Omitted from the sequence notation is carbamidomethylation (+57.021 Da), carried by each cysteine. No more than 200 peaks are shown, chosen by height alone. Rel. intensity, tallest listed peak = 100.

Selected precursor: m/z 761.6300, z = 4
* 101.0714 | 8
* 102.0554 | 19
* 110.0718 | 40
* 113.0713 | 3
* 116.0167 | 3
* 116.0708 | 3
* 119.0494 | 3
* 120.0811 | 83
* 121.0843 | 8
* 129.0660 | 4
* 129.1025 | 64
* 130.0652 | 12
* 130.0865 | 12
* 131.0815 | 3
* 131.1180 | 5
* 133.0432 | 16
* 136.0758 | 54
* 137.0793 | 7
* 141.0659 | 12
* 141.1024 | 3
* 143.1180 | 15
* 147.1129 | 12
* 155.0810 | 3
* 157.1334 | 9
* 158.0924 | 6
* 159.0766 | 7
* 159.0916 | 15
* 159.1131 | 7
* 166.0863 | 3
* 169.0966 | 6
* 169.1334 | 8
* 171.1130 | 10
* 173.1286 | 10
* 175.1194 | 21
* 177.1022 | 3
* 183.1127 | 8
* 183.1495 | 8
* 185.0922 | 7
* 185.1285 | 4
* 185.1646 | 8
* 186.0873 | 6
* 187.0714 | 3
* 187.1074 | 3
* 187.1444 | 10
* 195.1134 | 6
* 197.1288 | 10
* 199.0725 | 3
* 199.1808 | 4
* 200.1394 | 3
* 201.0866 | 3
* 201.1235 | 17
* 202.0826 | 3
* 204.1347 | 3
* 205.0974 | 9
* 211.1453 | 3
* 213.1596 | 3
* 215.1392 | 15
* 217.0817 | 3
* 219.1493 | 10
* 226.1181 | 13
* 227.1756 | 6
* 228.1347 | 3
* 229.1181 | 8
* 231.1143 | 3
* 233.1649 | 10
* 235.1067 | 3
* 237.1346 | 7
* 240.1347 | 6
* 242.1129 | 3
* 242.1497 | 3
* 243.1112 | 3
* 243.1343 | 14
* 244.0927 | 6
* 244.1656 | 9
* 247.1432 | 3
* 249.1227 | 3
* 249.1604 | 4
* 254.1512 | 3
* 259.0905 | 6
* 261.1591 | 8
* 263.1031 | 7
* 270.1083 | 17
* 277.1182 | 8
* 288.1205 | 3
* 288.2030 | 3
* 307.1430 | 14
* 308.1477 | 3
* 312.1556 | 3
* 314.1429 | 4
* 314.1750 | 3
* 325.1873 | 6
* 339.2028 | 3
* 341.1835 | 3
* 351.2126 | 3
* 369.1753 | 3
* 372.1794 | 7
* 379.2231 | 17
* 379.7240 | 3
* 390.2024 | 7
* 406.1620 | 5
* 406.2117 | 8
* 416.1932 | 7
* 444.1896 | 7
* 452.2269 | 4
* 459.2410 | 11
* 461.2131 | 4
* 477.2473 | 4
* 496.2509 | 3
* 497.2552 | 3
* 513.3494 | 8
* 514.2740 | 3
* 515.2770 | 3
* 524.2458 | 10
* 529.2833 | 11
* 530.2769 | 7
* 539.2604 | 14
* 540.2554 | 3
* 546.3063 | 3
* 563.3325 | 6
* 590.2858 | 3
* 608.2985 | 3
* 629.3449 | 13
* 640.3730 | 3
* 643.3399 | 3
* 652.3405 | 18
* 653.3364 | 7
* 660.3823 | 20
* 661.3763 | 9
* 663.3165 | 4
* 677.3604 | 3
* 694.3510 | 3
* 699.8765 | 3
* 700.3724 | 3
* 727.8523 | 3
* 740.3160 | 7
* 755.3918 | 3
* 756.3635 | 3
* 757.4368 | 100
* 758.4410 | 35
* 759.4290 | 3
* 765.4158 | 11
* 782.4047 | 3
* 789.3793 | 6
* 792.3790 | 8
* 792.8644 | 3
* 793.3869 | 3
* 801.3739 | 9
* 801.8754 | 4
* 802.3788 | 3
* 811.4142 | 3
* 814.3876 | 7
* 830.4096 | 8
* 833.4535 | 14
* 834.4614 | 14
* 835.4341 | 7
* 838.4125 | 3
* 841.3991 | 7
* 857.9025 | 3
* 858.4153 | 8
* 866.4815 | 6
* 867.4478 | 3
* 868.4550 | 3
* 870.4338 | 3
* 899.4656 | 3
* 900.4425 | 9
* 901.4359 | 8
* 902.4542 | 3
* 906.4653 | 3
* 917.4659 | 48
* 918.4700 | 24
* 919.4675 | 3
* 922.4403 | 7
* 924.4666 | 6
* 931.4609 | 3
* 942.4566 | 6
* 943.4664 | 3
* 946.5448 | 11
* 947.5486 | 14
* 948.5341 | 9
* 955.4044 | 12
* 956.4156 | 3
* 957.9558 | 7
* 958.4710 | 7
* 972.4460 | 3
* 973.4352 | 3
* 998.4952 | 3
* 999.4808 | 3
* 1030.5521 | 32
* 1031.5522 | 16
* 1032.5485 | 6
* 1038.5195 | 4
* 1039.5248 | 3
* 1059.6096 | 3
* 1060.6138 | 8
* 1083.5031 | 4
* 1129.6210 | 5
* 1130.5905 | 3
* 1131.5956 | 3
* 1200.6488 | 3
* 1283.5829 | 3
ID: GTEVHTDTNKIEEFLEAVLCPPRYPK
P(correct): 90%
Modifications: only the fixed ones | Chemical formula: C135H211N35O43S | Error: -7.0 ppm | Bond coverage: 18 of 25 | From protein: Chloride intracellular channel protein 1 (CLIC1, O00299) | Position in protein: 70-95 | Taxon: Homo sapiens | Precursor neutral mass: 3042.491 Da | Order not fixed by the main ion series: G1-T2, V4-H5, T6-D7, T8-N9, E13-F14, L15-E16, R23-Y24
Marked peaks: 102.0554 imm(E), 110.0718 imm(H), 120.0811 imm(F), 121.0843 imm(F) M+1, 129.1025 y1-H2O, 130.0865 y1-NH3, 131.0815 a2, 133.0432 imm(C(cam)), 136.0758 imm(Y), 137.0793 imm(Y) M+1, 141.0659 b2-H2O, 143.1180 int. AV-CO, 147.1129 y1, 159.0766 b2, 171.1130 int. AV, 185.1646 int. VL-CO, 195.1134 int. PP, 199.0725 int. TD-H2O, 201.0866 int. EA, 201.1235 int. EV-CO, 213.1596 int. VL, 215.1392 int. IE-CO, 217.0817 int. TD, 229.1181 int. EV, 233.1649 int. FL-CO, 237.1346 int. VH, 243.1343 int. IE, 244.1656 y2, 249.1227 int. EF-CO, 259.0905 int. EE, 261.1591 int. FL, 270.1083 b3-H2O, 277.1182 int. EF, 288.1205 b3, 351.2126 int. PPR, 369.1753 b4-H2O, 372.1794 int. IEE, 379.2231 y6 2+, 379.7240 y6 2+ M+1, 390.2024 y3-NH3, 406.1620 int. EEF, 459.2410 y7 2+, 496.2509 a5, 514.2740 int. PPRY, 524.2458 b5, 546.3063 y4-NH3, 563.3325 y4, 590.2858 b11-NH3 2+, 660.3823 y5, 663.3165 b12 2+, 740.3160 b7, 757.4368 y6, 758.4410 y6 M+1, 792.3790 b14-H2O 2+, 792.8644 b14-NH3 2+, 801.3739 b14 2+, 801.8754 b14 2+ M+1, 802.3788 b14 2+ M+2, 900.4425 y7-NH3, 917.4659 y7, 918.4700 y7 M+1, 919.4675 y7 M+2, 922.4403 b16 2+, 924.4666 y15 2+, 955.4044 b9, 956.4156 b9 M+1, 957.9558 b17 2+, 998.4952 b18-H2O 2+, 1030.5521 y8, 1031.5522 y8 M+1, 1032.5485 y8 M+2, 1083.5031 b10, 1129.6210 y9, 1200.6488 y10

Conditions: Source species: Homo sapiens. Cells stimulated with interleukin 1-beta, fractionated into cytoplasmic protein fraction, digested for bottom-up proteomics; data-dependent acquisition on a Q Exactive orbitrap, MaxQuant label-free quantification. Sample details: material: primary fibroblasts; treatment: interleukin 1-beta; extract: cytoplasmic fraction; method: Q Exactive, data-dependent, label-free. The experiment used HCD for fragmentation.